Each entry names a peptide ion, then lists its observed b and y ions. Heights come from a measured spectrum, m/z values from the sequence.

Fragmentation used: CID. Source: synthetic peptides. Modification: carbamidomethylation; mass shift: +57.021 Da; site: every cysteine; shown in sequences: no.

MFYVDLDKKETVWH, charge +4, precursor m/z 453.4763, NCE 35
#1 156.077;1 y1
#2 221.116;1 y3(2+)
#3 267.141;1 y6(3+)
#4 271.640;1 y4(2+)
#5 279.116;6 b2
#6 309.840;3 y7(3+)
#7 336.161;1 y5(2+)
#8 342.156;1 y2
#9 348.182;1 y8(3+)
#10 385.877;22 y9(3+)
#11 400.208;1 y6(2+)
#12 424.219;1 y10(3+)
#13 457.242;1 y11(3+)
#14 457.560;1 b11(3+)
#15 464.256;7 y7(2+)
#16 490.583;1 b12(3+)
#17 511.596;100 y12(3+)
#18 521.769;2 y8(2+)
#19 541.248;1 b4
#20 542.272;1 y4
#21 570.792;1 b9(2+)
#22 578.311;5 y9(2+)
#23 635.313;1 b10(2+)
#24 635.825;14 y10(2+)
#25 656.275;2 b5
#26 671.315;1 y5
#27 685.359;16 y11(2+)
#28 685.837;16 b11(2+)
#29 735.371;1 b12(2+)
#30 766.891;2 y12(2+)
#31 769.359;1 b6
#32 799.410;1 y6
#33 828.411;1 b13(2+)
#34 884.386;1 b7
#35 927.505;1 y7
#36 1042.532;1 y8

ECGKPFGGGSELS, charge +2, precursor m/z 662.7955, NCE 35
#1 219.134;9 y2
#2 290.081;7 b2
#3 347.102;4 b3
#4 348.177;4 y3
#5 360.163;1 b6(2+)
#6 417.184;1 b8(2+)
#7 435.209;2 y4
#8 445.695;1 b9(2+)
#9 475.197;10 b4
#10 489.211;3 b10(2+)
#11 489.748;3 y10(2+)
#12 492.230;3 y5
#13 518.259;8 y11(2+)
#14 549.251;5 y6
#15 553.732;31 b11(2+)
#16 572.250;1 b5
#17 598.274;9 y12(2+)
#18 606.273;39 y7
#19 610.274;100 b12(2+)
#20 719.318;7 b6
#21 753.341;2 y8
#22 776.340;3 b7
#23 833.361;6 b8
#24 850.394;78 y9
#25 890.383;4 b9
#26 977.415;3 b10
#27 978.489;8 y10
#28 1035.510;29 y11
#29 1106.457;16 b11
#30 1195.541;1 y12
#31 1219.541;1 b12

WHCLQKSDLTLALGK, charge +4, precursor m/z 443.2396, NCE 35
#1 147.113;4 y1
#2 159.113;3 y3(2+)
#3 162.576;1 b2(2+)
#4 194.631;9 y4(2+)
#5 204.134;14 y2
#6 251.173;32 y5(2+)
#7 285.143;2 b6(3+)
#8 299.134;1 b4(2+)
#9 301.697;16 y6(2+)
#10 314.153;2 b7(3+)
#11 317.218;43 y3
#12 324.146;4 b2
#13 349.213;1 y10(3+)
#14 352.496;1 b8(3+)
#15 358.239;2 y7(2+)
#16 363.163;2 b5(2+)
#17 388.255;99 y4
#18 390.190;9 b9(3+)
#19 423.873;62 b10(3+)
#20 427.211;7 b6(2+)
#21 429.594;13 y12(3+)
#22 459.269;4 y9(2+)
#23 461.568;17 b11(3+)
#24 470.727;3 b7(2+)
#25 484.176;2 b3
#26 485.247;54 b12(3+)
#27 501.340;49 y5
#28 522.941;19 b13(3+)
#29 523.316;24 y10(2+)
#30 528.240;12 b8(2+)
#31 528.624;12 y14(3+)
#32 541.949;4 b14(3+)
#33 584.782;73 b9(2+)
#34 597.260;2 b4
#35 602.387;8 y6
#36 635.306;100 b10(2+)
#37 691.848;49 b11(2+)
#38 715.471;1 y7
#39 725.319;3 b5
#40 727.366;26 b12(2+)
#41 783.909;1 b13(2+)
#42 792.432;1 y14(2+)
#43 812.419;1 b14(2+)
#44 853.414;1 b6
#45 940.446;1 b7
#46 1045.625;1 y10

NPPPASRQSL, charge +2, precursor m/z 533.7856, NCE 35
#1 212.103;3 b2
#2 219.134;1 y2
#3 295.666;1 y5(2+)
#4 309.156;2 b3
#5 331.185;1 y6(2+)
#6 347.193;1 y3
#7 360.693;1 b7(2+)
#8 379.711;3 y7(2+)
#9 406.208;1 b4
#10 424.722;1 b8(2+)
#11 428.238;100 y8(2+)
#12 468.238;2 b9(2+)
#13 476.764;35 y9(2+)
#14 477.246;35 b5
#15 503.294;1 y4
#16 564.278;1 b6
#17 590.326;1 y5
#18 661.363;1 y6
#19 720.379;1 b7
#20 758.416;5 y7
#21 848.437;1 b8
#22 855.468;19 y8
#23 935.469;1 b9
#24 952.521;1 y9

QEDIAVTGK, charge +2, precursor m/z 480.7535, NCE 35
#1 147.113;3 y1
#2 202.629;1 y4(2+)
#3 204.134;11 y2
#4 238.147;1 y5(2+)
#5 258.108;6 b2
#6 305.182;100 y3
#7 352.203;1 y7(2+)
#8 373.135;1 b3
#9 404.250;41 y4
#10 475.287;94 y5
#11 486.219;1 b4
#12 557.257;1 b5
#13 588.372;8 y6
#14 656.325;3 b6
#15 703.398;29 y7
#16 757.373;2 b7
#17 814.394;1 b8
#18 832.441;2 y8

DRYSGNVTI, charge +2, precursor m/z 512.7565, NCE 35
#1 233.150;40 y2
#2 272.135;1 b2
#3 290.130;1 b5(2+)
#4 332.218;3 y3
#5 347.151;1 b6(2+)
#6 396.685;5 b7(2+)
#7 435.199;2 b3
#8 446.261;2 y4
#9 447.209;100 b8(2+)
#10 455.243;1 y8(2+)
#11 522.231;2 b4
#12 579.252;1 b5
#13 590.314;2 y6
#14 693.295;6 b6
#15 753.378;2 y7
#16 792.363;74 b7
#17 893.411;30 b8
#18 909.479;1 y8